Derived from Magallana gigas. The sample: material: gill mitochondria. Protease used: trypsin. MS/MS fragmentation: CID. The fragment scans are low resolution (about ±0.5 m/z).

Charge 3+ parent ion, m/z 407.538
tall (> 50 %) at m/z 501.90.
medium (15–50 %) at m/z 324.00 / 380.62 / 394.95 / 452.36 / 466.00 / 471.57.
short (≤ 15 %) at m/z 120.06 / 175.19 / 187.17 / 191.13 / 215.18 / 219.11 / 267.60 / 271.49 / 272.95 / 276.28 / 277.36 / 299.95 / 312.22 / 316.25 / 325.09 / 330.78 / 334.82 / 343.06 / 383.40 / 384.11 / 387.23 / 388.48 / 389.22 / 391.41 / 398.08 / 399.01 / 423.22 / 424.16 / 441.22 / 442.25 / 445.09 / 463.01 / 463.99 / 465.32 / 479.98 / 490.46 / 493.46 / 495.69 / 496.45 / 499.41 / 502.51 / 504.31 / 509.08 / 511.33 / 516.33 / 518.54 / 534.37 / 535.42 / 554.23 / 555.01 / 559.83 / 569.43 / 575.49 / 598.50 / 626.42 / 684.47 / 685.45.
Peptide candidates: {"AFVDRQDVDR": "confident, 99%"}
Matched intensity: 44% | Bonds covered: 8 of 9 | Source protein: EF-hand domain-containing protein (A0A8W8MDN1) | Precursor neutral mass: 1219.592 Da | Residues whose order the peaks leave open: R5-Q6
Matched peaks: 120.06: imm(F) | 175.19: y1 | 191.13: a2 | 219.11: b2 | 389.22: y3 | 394.95: y6²⁺ | 452.36: y7²⁺ | 466.00: b8²⁺ | 501.90: y8²⁺ | 504.31: y4 | 575.49: y9²⁺